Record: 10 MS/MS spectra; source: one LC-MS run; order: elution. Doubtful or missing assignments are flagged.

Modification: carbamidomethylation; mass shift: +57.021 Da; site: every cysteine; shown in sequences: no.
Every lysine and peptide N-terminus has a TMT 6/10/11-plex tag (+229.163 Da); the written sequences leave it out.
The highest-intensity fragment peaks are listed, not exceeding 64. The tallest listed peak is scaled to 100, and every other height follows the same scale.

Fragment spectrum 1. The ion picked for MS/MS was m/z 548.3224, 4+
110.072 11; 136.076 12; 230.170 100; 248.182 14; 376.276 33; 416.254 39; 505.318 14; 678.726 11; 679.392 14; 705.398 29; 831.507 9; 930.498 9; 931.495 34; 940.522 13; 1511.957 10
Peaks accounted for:
230.170	whole tag
376.276	y1
416.254	b3²⁺
505.318	y2
705.398	y4
931.495	y6
Ranking: {"KEDAKPEAEEK": 0.99}
Organism: Danio rerio
Residues the ladder does not order: K1-D3, A4-K5, P6-E7, A8-E9

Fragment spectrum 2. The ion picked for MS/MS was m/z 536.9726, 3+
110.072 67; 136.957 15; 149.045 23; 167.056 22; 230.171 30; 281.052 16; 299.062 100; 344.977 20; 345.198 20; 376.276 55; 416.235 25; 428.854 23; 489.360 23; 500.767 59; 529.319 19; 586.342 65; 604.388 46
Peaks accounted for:
110.072	Imm-H
230.171	whole tag
345.198	b1
376.276	y1
416.235	b2
489.360	y2
529.319	b3
586.342	b4
604.388	y3
Ranking: {"DALGPQGHDIK": 0.99}
Organism: Danio rerio
Residues the ladder does not order: P5-H8

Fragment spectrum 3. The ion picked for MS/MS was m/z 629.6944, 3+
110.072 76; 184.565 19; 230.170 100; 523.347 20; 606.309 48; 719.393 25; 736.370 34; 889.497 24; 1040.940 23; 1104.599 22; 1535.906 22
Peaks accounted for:
110.072	Imm-H
230.170	whole tag
606.309	b3
719.393	b4
889.497	b6
Ranking: {"DNFLLGHSPSLTK": 0.90}
Residues the ladder does not order: D1-F3, L5-G6, H7-K13

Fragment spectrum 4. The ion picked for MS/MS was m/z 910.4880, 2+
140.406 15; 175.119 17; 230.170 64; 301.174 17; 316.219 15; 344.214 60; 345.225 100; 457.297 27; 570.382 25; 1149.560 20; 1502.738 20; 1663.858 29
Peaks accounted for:
175.119	y1
230.170	whole tag
316.219	a1
344.214	b1
345.225	y3
457.297	b2
570.382	b3
1149.560	y11
Ranking: {"NLLTGEYSGVPDVAR": 0.90}
Organism: Danio rerio
Residues the ladder does not order: G5-D12, V13-A14

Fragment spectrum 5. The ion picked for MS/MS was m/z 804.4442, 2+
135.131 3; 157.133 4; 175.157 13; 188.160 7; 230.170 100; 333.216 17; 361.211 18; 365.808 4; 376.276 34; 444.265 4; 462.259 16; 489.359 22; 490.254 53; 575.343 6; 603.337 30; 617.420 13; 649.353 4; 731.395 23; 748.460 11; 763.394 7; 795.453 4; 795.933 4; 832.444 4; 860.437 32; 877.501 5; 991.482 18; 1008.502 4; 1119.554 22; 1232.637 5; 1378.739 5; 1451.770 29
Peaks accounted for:
230.170	whole tag
333.216	a1
361.211	b1
376.276	y1
462.259	a2
489.359	y2
490.254	b2
575.343	a3
603.337	b3
617.420	y3
731.395	b4
748.460	y4
795.453	prec-H2O²⁺
795.933	prec-NH3²⁺
832.444	a5
860.437	b5
877.501	y5
991.482	b6
1119.554	b7
1232.637	b8
Ranking: {"MEIQEMQLK": 0.99}
Residues the ladder does not order: none

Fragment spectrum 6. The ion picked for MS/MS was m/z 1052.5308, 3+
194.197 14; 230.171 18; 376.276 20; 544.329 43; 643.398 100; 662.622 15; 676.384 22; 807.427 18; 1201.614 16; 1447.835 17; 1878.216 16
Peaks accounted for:
230.171	whole tag
376.276	y1
544.329	b4
643.398	b5
676.384	y4
807.427	y5
1201.614	b11-H2O
Ranking: {"SGLGVPSMSSSIQVSASGSTGEIMGNEK": 0.60, "anything else": 0.40}

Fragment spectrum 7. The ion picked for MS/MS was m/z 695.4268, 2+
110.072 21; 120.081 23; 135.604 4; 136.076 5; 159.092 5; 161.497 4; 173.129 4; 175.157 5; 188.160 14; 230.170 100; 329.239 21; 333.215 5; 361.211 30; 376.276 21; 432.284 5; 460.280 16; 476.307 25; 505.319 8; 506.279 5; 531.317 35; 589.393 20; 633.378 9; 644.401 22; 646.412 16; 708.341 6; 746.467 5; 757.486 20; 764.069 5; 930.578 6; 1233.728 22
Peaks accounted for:
230.170	whole tag
333.215	a1
361.211	b1
376.276	y1
432.284	a2
460.280	b2
505.319	y2
531.317	b3
633.378	y3
644.401	b4
746.467	y4
757.486	b5
930.578	y6
Ranking: {"MVALLQEK": 0.99}
Residues the ladder does not order: none

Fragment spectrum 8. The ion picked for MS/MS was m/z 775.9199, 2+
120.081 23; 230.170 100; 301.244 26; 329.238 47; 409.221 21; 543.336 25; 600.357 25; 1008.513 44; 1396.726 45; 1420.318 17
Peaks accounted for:
120.081	Imm-F
230.170	whole tag
301.244	a1
329.238	b1
409.221	y3
543.336	b3
600.357	b4
1008.513	y9
Ranking: {"VVDGLSINDFSR": 0.90}
Organism: Danio rerio
Residues the ladder does not order: V2-D3, L5-D9, F10-R12

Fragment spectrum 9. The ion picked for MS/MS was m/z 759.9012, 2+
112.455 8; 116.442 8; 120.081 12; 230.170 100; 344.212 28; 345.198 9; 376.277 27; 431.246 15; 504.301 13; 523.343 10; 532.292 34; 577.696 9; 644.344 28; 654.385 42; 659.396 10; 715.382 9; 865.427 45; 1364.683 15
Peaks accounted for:
120.081	Imm-F
230.170	whole tag
344.212	b1
376.277	y1
431.246	b2
504.301	a3
523.343	y2
532.292	b3
654.385	y3
865.427	b6
Ranking: {"NSTFADMFK": 0.99}
Organism: Danio rerio
Residues the ladder does not order: F4-D6

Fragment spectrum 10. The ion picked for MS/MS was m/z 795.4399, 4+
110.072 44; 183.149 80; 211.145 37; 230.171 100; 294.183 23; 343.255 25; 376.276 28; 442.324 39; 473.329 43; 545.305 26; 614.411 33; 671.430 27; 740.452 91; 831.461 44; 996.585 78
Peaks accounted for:
110.072	Imm-H
183.149	internal IP-CO
211.145	internal IP
230.171	whole tag
343.255	b1
442.324	b2
545.305	y5
614.411	b4
671.430	b5
831.461	b6
996.585	y9
Ranking: {"IVATGCIPLTLGGDHTIAYPILQAVAER": 0.90}
Organism: Danio rerio
Residues the ladder does not order: A3-T4, I7-Y19, P20-Q23, A24-R28

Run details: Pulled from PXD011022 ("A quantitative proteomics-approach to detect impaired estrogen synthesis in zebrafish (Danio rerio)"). Biological source: Danio rerio. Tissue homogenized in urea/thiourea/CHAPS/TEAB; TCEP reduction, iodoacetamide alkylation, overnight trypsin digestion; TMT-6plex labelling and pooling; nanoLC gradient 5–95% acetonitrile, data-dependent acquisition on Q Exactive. Conditions of this sample: material: liver; time: 21 days exposure. Digestion protease: trypsin. Instrument | Q Exactive.